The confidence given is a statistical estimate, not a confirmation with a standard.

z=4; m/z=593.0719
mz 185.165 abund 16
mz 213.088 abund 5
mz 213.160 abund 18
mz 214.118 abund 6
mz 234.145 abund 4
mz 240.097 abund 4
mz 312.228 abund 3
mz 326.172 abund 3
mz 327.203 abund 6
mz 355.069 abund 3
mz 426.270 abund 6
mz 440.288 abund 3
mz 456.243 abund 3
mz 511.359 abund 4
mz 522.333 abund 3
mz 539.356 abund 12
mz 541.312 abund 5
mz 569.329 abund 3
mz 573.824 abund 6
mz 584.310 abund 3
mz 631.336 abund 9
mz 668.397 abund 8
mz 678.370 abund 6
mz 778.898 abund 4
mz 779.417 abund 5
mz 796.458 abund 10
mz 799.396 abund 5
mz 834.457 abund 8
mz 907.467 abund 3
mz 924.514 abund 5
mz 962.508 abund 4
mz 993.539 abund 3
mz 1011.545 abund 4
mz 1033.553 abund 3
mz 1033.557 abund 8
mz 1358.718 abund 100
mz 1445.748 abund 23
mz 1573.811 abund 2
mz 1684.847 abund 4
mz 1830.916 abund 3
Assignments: y(2)+ 234.145, y(5)+ 541.312, y(6)+ 678.370, y(8)+ 834.457, y(9)+ 962.508, y(10)+ 1033.553, y(11)++ 573.824, y(12)++ 631.336, y(13)+ 1358.718, y(14)+ 1445.748, y(15)+ 1573.811, y(17)+ 1830.916, b(2)+ 213.160, b(3)+ 312.228, b(4)+ 426.270, b(5)+ 539.356, b(6)+ 668.397, b(7)+ 796.458, b(8)+ 924.514, b(9)+ 1011.545, y(15)-NH3++ 778.898, y(16)-NH3+ 1684.847, b(5)-NH3+ 522.333, b(9)-H2O+ 993.539, a(2)+ 185.165, a(5)+ 511.359, int(PD) 213.088, int(VN) 214.118, int(PDI) 326.172, int(LVN) 327.203, int(LVNI) 440.288, int(VNIE) 456.243
Proposed sequence: VLVNIEQQSPDIAQGVHGHLSK
Probability correct: 0.99
PTMs: none
Formula: C103H169N31O33
Calculated mass: 2368.2499 Da
Precursor mass error: +3.6 ppm
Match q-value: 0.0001
Measured neutral mass: 2368.258 Da
Residues whose order the peaks leave open: V1-L2, G15-V16, G18-L20, S21-K22

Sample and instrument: The sample is from Actinidia chinensis. Proteins were cut into peptides with trypsin. Measured on TripleTOF 6600.